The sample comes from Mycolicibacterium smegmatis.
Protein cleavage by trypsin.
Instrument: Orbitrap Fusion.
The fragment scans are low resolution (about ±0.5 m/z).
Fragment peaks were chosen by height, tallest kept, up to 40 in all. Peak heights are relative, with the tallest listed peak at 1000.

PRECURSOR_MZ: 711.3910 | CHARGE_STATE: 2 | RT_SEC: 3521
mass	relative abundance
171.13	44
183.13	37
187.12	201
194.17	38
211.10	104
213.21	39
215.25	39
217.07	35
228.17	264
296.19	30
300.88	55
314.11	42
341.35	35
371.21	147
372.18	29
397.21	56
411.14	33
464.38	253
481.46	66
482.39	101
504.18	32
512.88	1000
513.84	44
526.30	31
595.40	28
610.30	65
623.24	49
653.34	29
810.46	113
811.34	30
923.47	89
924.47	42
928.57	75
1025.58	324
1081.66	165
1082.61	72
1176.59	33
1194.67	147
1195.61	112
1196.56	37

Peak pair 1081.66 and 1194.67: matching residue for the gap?
Observed difference: 113.01. Matching residue: leucine or isoleucine (L/I). Residue mass: 113.08.

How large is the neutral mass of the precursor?
1420.767 Da, calculated as (m/z − 1.00728) × 2.

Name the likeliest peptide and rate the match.
VQLGTLVTGNTYR (prob. 99%)

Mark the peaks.
y5 (610.30); y7 (810.46); y8 (923.47); y9^2 (512.88); y10 (1081.66); y11 (1194.67); b2 (228.17); b3 (341.35); y11-H2O (1176.59); b2-NH3 (211.10); b5-NH3 (482.39); b6-NH3 (595.40); y7 iso1 (811.34); y8 iso1 (924.47); y10 iso1 (1082.61); y11 iso1 (1195.61)